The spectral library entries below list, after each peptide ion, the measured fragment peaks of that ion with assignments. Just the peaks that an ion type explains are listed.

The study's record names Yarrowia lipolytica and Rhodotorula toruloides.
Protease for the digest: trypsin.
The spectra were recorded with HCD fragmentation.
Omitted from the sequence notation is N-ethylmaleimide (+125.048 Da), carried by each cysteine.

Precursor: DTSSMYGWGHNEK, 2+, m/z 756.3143
<pre>
110.071	1428 [H immonium]
373.135	4332 [b4-H2O]
495.724	3401 [y8++]
504.172	2737 [b5-H2O]
584.281	5118 [y5]
604.760	2503 [y10++]
648.278	2811 [y11++]
770.366	2526 [y6]
827.376	9612 [y7]
990.443	10000 [y8]
1121.479	6105 [y9]
1208.516	3372 [y10]
</pre>
Estimated confidence: almost certain, 99%

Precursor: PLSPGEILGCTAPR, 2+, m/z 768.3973
<pre>
175.118	410 [y1]
183.148	3233 [a2]
211.143	2694 [b2]
298.175	3129 [b3]
397.206	653 [int(PGEI)]
619.814	4069 [y11++]
654.320	568 [y12-H2O++]
663.330	2844 [y12++]
729.338	2967 [y6]
759.382	1029 [precursor-H2O++]
842.416	2898 [y7]
955.499	1777 [y8]
1084.542	684 [y9]
1141.555	1465 [y10]
1238.616	10000 [y11]
1325.651	4563 [y12]
</pre>
Estimated confidence: almost certain, 99%

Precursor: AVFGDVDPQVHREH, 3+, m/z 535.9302
<pre>
110.071	301 [H immonium]
120.081	2598 [F immonium]
143.118	4268 [a2]
156.077	454 [y1]
171.113	1589 [b2]
173.056	121 [int(GD)]
177.103	152 [int(FG-CO)]
187.108	136 [int(DV-CO)]
205.098	385 [int(FG)]
215.105	104 [int(DV)]
226.119	265 [int(PQ)]
318.182	119 [b3]
320.125	1085 [int(FGD)]
325.189	145 [int(PQV)]
387.152	193 [int(GDVD)]
419.193	203 [int(VFGD)]
441.223	616 [y3]
442.731	104 [y7-H2O++]
451.736	4771 [y7++]
479.232	816 [y12+++]
509.250	1087 [y8++]
558.785	1566 [y9++]
578.283	1216 [y4]
616.298	1681 [y10++]
644.810	5728 [y11++]
677.353	500 [y5]
709.337	404 [y12-H2O++]
718.344	10000 [y12++]
747.394	168 [int(PQVHRE)]
805.405	150 [y6]
902.464	2981 [y7]
1017.492	530 [y8]
</pre>
Estimated confidence: almost certain, 99%

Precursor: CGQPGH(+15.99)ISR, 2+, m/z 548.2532
<pre>
110.071	708 [H immonium]
175.118	1215 [y1]
255.643	516 [y4-H2O++]
262.150	5195 [y2]
286.085	1675 [b2]
332.679	2389 [y6-H2O++]
341.685	1954 [y6++]
375.234	4261 [y3]
386.147	883 [a3]
414.144	6964 [b3]
511.196	569 [b4]
528.290	684 [y4]
539.249	2541 [precursor-H2O++]
567.303	811 [y5-H2O]
568.220	564 [b5]
585.317	1194 [y5]
664.353	8431 [y6-H2O]
682.363	10000 [y6]
703.264	2977 [b6-H2O]
816.350	712 [b7-H2O]
</pre>
Estimated confidence: highly likely, 90%